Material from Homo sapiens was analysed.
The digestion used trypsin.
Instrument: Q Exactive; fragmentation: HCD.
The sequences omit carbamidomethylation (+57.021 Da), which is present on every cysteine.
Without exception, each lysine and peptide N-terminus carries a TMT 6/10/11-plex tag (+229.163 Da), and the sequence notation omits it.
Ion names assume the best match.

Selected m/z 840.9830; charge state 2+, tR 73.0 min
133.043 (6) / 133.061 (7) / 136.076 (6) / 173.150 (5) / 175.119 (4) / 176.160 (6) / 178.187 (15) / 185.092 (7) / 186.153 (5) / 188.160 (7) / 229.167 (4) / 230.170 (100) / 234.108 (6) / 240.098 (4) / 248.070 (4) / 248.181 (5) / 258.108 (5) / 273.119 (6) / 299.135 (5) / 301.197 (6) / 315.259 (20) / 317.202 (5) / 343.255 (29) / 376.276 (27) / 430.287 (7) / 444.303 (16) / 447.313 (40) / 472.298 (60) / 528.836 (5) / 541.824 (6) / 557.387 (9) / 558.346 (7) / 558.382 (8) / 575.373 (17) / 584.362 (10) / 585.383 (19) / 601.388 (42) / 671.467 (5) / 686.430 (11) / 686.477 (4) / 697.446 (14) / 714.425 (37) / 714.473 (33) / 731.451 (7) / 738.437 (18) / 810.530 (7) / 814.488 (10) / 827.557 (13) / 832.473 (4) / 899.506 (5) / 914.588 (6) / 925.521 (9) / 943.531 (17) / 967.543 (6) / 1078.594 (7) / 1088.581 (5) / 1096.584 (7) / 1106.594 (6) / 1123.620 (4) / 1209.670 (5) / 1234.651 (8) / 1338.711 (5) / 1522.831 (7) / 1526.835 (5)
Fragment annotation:
376.28 → y1
447.31 → y2
575.37 → y3
738.44 → y4
967.54 → y6
1096.58 → y7
1209.67 → y8
1338.71 → y9
343.26 → b1
472.30 → b2
585.38 → b3
714.43 → b4
943.53 → b6
1106.59 → b7
1234.65 → b8
430.29 → y2-NH3
558.35 → y3-NH3
925.52 → b6-H2O
1088.58 → b7-H2O
315.26 → a1
444.30 → a2
557.39 → a3
686.43 → a4
1078.59 → a7
832.47 → prec-NH3++
240.10 → int. EQ-H2O
258.11 → int. EQ
136.08 → immonium Y
230.17 → cleaved tag
Match: LELEQTYQAK, probability 99%
Calculated monoisotopic mass: 1679.9500 Da | Error: +0.9 ppm | Explained intensity: 63% | Organism: Homo sapiens | Residues the ladder does not order: Q5-T6